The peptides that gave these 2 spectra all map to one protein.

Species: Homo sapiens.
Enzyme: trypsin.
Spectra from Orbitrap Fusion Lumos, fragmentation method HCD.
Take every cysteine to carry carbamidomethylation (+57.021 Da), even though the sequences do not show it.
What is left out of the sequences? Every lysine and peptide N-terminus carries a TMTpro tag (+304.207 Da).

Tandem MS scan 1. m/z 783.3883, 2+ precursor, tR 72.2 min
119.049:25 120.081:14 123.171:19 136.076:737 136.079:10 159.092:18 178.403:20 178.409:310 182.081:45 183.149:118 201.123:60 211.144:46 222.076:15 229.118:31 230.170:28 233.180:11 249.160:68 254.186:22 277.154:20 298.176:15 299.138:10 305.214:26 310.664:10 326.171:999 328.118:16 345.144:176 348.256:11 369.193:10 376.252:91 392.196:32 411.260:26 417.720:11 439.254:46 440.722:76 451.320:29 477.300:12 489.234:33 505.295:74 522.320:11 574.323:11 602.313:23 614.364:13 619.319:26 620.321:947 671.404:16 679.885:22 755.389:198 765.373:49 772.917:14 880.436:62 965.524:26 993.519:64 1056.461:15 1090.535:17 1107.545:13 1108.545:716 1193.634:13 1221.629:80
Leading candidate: AEDYPIDLYY (confidence 99%)
Peak assignments: 326.171: int(PID) | 620.321: b3 | 136.076: imm(Y) | 1108.545: b7 | 345.144: y2 | 183.149: int(PI-CO) | 376.252: b1 | 1221.629: b8 | 505.295: b2 | 249.160: int(LY-CO) | 993.519: b6 | 880.436: b5 | 201.123: int(ID-CO) | 765.373: b4-H2O | 439.254: int(PIDL) | 211.144: int(PI) | 182.081: y1 | 489.234: int(DYPI) | 229.118: int(ID) | 965.524: a6 | 305.214: cleaved tag | 602.313: b3-H2O | 277.154: int(LY) | 1090.535: b7-H2O | 1193.634: a8 | 477.300: a2 | 348.256: a1

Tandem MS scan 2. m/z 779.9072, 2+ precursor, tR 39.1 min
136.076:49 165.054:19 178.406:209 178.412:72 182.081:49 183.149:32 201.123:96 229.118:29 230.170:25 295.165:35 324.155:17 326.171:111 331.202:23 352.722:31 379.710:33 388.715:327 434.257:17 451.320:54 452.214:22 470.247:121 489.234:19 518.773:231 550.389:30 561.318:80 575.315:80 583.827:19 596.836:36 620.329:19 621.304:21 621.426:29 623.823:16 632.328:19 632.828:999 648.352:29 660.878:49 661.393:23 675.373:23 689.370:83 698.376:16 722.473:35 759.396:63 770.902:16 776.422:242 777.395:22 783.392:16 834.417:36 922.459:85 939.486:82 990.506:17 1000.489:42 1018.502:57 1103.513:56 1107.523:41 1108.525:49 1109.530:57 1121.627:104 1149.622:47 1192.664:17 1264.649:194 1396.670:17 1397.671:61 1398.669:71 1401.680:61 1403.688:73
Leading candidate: RAEDYPIDLY (confidence 99%)
Peak assignments: 632.828: b8++ | 776.422: b4 | 518.773: b6++ | 1264.649: b8 | 470.247: b5++ | 326.171: int(PID) | 1121.627: a7 | 201.123: int(ID-CO) | 922.459: b5-NH3 | 689.370: b9++ | 939.486: b5 | 575.315: b7++ | 759.396: b4-NH3 | 136.076: imm(Y) | 182.081: y1 | 1149.622: b7 | 295.165: y2 | 229.118: int(ID) | 661.393: b3 | 620.329: y5 | 489.234: int(DYPI) | 623.823: b8-H2O++ | 770.902: parent-H2O++ | 783.392: y6

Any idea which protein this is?
Integrin beta-1 (ITGB1, P05556).

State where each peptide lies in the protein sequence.
RAEDYPIDLY (137-146), AEDYPIDLYY (138-147).

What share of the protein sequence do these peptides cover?
The peptides cover 11 of the 798 residues, i.e. 1%.